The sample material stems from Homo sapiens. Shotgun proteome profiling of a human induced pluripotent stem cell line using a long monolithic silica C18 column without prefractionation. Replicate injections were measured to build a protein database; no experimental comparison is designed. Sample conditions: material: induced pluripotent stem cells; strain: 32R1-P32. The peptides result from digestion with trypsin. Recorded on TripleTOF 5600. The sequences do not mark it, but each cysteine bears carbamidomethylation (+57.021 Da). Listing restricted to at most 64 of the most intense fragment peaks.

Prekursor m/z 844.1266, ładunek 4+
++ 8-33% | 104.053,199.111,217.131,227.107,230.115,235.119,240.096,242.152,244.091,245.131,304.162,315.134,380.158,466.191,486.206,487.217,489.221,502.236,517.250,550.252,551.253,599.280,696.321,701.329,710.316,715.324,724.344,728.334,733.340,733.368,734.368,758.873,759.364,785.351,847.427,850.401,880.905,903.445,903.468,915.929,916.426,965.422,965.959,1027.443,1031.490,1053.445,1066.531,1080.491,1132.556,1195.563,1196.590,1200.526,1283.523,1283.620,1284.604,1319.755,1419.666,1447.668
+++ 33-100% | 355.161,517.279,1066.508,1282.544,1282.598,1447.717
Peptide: [Acetyl]-MEPEQMLEGQTQVAENPHSEYGLTDNVER
Certainty: very likely
Modifications: acetylation on the N-terminus
Elemental formula: C140H217N39O54S2
Matched intensity: 40%
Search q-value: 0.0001
From protein: Protein dpy-30 homolog (DPY30, Q9C005)
Organism: Homo sapiens
Order not fixed by the main ion series: M1-V13, A14-P17, G22-L23, T24-D25, N26-V27, E28-R29
Assignments: 304.162 = y2, 517.279 = y4, 733.340 = y6, 903.445 = y8, 1066.508 = y9, 1195.563 = y10, 1282.598 = y11, 1419.666 = y12, 710.316 = y12++, 915.929 = y16++, 715.324 = y6-H2O, 701.329 = y12-H2O++, 1284.604 = y23-H2O++, 355.161 = int PEQ, 486.206 = int PEQM, 502.236 = int EQML, 728.334 = int PEQMLE, 104.053 = imm M, 916.426 = y16++ iso1